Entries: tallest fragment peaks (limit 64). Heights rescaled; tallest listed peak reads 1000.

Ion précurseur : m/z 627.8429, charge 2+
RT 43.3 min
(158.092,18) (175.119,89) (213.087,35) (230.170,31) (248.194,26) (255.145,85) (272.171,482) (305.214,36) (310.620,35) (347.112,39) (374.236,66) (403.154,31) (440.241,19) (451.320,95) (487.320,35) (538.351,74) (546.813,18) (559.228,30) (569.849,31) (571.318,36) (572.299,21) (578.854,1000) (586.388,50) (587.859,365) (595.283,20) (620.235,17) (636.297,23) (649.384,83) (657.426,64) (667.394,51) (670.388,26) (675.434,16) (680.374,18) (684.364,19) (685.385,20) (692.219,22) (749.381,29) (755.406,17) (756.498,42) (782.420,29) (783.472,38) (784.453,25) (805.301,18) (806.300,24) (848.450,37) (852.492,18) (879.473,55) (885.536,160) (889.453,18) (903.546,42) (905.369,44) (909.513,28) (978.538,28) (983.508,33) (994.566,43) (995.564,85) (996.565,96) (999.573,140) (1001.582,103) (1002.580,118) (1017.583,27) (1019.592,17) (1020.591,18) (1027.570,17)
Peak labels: y1 +R (175.119); y2 +P (272.171); y5 +AVE (571.318); y6 +V (670.388); y7 +I (783.472); b3 +(tmtpro)-S(ph)IV (684.364); b4 +A (755.406); b6 +VE (983.508); y1-NH3 (158.092); y2-NH3 (255.145); b2-H3PO4 (487.320); b3-H3PO4 (586.388); b4-H3PO4 (657.426); b5-H3PO4 (756.498); b6-H3PO4 (885.536); precursor-H3PO4 2+ (578.854); intact tag (305.214)
Top hit: (tmtpro)-S(ph)IVAVEPR (high, 99%)
Elemental formula: C46[13C]7H93N12[15N]2O18P; Intensity explained: 50%; Protein match: Zinc finger MYM-type protein 4 (ZMYM4, Q5VZL5); Protein's organism: Homo sapiens; Measured neutral mass: 1253.671 Da; Residues whose order the peaks leave open: V5-E6

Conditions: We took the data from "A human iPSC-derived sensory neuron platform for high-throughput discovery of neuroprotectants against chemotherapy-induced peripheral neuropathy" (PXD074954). Derived from Homo sapiens. Sample details: run type: fraction series; extract: Fe-NTA phosphopeptide enrichment; fraction: 11. Digestion was done with trypsin. The peptide ions were fragmented by HCD; the mass spectrometer was Orbitrap Ascend.